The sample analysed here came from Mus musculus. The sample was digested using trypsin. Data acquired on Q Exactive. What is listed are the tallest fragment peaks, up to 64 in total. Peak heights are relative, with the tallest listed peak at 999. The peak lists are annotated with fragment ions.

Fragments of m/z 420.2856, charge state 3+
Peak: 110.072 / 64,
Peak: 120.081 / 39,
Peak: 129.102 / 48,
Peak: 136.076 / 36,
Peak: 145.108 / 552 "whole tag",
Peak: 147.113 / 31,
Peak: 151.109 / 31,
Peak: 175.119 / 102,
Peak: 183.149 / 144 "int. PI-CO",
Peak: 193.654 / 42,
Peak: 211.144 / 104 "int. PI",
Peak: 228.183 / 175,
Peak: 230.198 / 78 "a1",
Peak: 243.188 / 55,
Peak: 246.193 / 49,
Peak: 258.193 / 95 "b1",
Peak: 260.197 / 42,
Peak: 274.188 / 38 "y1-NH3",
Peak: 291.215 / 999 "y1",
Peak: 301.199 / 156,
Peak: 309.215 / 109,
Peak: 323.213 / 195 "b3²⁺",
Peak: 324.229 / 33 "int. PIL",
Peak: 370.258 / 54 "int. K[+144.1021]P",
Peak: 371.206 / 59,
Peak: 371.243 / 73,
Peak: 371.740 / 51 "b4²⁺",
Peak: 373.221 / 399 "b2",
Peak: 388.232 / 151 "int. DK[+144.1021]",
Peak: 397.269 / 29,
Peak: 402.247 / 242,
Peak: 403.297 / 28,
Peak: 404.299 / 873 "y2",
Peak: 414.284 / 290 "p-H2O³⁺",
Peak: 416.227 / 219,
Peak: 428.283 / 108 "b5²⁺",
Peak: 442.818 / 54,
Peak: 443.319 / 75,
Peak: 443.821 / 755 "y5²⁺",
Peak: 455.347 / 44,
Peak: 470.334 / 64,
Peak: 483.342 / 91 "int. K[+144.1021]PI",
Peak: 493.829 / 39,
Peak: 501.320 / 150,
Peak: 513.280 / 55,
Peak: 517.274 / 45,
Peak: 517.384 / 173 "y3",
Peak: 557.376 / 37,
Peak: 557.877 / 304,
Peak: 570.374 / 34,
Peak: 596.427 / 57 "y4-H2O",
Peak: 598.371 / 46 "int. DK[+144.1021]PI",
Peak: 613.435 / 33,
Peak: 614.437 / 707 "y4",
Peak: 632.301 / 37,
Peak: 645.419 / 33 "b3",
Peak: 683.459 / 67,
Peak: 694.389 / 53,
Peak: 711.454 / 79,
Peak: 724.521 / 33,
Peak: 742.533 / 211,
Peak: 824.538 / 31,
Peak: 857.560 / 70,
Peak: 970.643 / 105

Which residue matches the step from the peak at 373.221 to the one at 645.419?
Between the peaks lies a gap of 272.198, matching lysine (K) with an iTRAQ 4-plex tag, for which the residue mass is 272.197.

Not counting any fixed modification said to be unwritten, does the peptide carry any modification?
Yes. The peptide carries the following: an iTRAQ 4-plex tag on the N-terminus, an iTRAQ 4-plex tag on K3 and an iTRAQ 4-plex tag on K7.

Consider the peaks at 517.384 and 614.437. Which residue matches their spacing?
The two peaks differ by 97.053; this matches proline (P), residue mass 97.053.

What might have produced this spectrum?
1. [+144.1021]-IDK[+144.1021]PILK[+144.1021]	very strong, 99%